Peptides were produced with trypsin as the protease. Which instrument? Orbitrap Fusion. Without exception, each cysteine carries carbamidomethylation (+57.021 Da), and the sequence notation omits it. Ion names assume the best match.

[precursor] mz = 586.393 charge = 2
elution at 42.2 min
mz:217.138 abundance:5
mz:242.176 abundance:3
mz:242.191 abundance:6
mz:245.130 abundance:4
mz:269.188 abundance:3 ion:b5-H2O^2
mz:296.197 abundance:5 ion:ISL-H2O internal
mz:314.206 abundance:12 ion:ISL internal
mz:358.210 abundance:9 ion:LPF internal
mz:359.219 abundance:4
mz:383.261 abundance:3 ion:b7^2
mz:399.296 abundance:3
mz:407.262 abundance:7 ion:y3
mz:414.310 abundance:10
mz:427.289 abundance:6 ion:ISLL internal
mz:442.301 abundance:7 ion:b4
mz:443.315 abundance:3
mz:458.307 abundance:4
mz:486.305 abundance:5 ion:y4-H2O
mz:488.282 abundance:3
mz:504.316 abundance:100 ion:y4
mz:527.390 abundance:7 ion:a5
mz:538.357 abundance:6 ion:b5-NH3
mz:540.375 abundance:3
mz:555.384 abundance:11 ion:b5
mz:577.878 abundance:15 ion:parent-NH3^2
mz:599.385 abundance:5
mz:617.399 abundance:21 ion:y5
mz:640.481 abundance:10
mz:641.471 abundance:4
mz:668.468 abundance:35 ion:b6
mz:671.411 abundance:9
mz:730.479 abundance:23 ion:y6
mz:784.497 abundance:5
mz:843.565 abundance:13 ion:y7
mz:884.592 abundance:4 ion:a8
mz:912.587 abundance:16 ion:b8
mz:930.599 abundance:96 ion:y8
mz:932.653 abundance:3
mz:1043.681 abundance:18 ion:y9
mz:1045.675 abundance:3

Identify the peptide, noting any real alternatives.
KISLLLPFLK - 0.99

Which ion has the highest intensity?
Peak m/z 504.316 -> y4: the last 4 residues (PFLK), charge 1+.